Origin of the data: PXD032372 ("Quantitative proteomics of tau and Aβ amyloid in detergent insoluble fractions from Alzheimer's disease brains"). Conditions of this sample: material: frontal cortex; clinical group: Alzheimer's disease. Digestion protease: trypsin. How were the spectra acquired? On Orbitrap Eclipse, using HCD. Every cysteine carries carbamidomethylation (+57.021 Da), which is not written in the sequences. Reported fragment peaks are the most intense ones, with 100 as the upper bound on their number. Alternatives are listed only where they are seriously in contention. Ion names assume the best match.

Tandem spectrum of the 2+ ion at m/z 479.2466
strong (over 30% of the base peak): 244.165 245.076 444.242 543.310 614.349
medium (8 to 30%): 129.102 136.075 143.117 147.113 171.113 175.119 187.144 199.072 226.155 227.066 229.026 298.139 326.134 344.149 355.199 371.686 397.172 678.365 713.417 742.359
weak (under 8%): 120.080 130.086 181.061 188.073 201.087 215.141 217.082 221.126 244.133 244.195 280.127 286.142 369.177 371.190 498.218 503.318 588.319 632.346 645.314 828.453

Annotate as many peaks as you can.
147.11 is y1, 244.17 is y2, 444.24 is y4, 543.31 is y5, 614.35 is y6, 713.42 is y7, 828.45 is y8, 245.08 is b2, 344.15 is b3, 129.10 is y1-H2O, 130.09 is y1-NH3, 226.16 is y2-H2O, 355.20 is y3-H2O, 227.07 is b2-H2O, 326.13 is b3-H2O, 397.17 is b4-H2O, 217.08 is a2, 143.12 is VA-CO internal, 171.11 is VA internal, 201.09 is AE internal, 280.13 is AEP-H2O internal, 298.14 is AEP internal, 371.19 is AVAE internal

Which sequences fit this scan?
EDVAVAEPK (very strong, 99%)

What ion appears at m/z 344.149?
m/z 344.149 is identified as b3, representing the first 3 residues (EDV), charge 1+.

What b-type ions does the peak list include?
b2 and b3.

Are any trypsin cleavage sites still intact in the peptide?
No, none.